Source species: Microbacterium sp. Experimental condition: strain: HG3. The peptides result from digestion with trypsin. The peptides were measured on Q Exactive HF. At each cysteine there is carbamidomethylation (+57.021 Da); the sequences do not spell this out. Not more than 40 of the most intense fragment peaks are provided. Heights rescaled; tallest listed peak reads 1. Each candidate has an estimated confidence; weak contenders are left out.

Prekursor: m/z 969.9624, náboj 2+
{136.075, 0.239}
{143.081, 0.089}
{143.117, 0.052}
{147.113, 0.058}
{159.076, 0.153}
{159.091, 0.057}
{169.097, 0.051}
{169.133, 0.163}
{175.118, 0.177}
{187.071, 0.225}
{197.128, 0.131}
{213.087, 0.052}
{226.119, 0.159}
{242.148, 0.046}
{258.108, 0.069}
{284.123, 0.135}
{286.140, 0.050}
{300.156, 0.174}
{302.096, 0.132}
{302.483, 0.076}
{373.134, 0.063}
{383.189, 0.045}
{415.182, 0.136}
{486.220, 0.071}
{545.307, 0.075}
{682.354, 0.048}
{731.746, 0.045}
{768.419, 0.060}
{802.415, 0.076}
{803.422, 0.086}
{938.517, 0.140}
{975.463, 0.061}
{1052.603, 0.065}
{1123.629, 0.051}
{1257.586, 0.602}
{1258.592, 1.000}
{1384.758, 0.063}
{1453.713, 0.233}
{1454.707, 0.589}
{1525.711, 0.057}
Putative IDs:
1. DALDAPVPGEGDWAGLAER - 0.90
Mods: none | Chemical formula: C84H127N23O30 | Monoisotopic mass: 1937.9119 Da | Mass error: -0.9 ppm | Matched intensity: 40% | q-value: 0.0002 | Order taken from the database: D1-A2, P6-V7, P8-D12, W13-A14, G15-E18
Explained peaks: a2 at 159.076, imm. W at 159.091, y1 at 175.118, b2 at 187.071, internal-AGL at 242.148, internal-DAP at 284.123, b3 at 300.156, internal-EGD at 302.096, b4 at 415.182, b5 at 486.220, y5 at 545.307, b7 at 682.354, y7 at 802.415, y12 at 1257.586, y14 at 1453.713